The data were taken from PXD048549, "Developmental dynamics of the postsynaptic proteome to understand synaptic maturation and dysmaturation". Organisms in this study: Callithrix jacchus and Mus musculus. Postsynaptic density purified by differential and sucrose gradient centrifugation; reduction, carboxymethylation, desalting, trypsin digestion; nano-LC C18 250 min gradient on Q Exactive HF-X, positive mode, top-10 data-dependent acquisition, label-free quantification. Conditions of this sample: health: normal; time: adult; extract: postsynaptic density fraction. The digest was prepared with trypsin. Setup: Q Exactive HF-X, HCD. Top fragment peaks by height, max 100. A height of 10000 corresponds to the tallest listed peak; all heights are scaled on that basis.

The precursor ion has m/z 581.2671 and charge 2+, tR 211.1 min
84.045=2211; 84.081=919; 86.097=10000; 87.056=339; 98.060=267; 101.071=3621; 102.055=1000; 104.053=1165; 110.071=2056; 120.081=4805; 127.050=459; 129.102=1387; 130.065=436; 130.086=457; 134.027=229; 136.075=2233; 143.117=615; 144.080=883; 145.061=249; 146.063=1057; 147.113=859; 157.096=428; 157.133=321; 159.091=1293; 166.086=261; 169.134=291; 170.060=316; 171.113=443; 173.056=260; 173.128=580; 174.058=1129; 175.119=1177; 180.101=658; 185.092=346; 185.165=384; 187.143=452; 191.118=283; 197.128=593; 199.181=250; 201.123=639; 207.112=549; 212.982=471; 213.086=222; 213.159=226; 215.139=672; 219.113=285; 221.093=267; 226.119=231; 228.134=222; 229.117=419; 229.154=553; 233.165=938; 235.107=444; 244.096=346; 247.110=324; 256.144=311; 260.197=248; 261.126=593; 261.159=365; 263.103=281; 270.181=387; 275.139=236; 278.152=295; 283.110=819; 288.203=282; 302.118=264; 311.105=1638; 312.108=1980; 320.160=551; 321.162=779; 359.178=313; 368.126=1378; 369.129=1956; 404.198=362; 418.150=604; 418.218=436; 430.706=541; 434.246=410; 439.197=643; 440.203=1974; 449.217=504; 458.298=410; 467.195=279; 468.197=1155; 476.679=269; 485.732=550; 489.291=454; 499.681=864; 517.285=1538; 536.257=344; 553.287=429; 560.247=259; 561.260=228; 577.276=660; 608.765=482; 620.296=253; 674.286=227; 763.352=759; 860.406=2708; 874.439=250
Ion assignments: 84.05: immonium Q-NH3, 86.10: immonium L/I, 101.07: immonium Q, 104.05: immonium M, 146.06: a1, 159.09: immonium W, 174.06: b1, 175.12: y1, 288.20: y2, 302.12: b2, 430.71: y6^2, 449.22: y3, 560.25: y4-NH3, 577.28: y4, 763.35: y5, 860.41: y6
Peptide: [+42.0106]-MQPWQC[+58.0055]LR - 90%
PTMs: acetylation on the N-terminus and carboxymethylation on C6; Formula: C50H76N14O14S2; Bonds covered: 7 of 7; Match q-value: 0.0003; Protein's organism: Mus musculus; Precursor neutral mass: 1160.520 Da; Residues the ladder does not order: none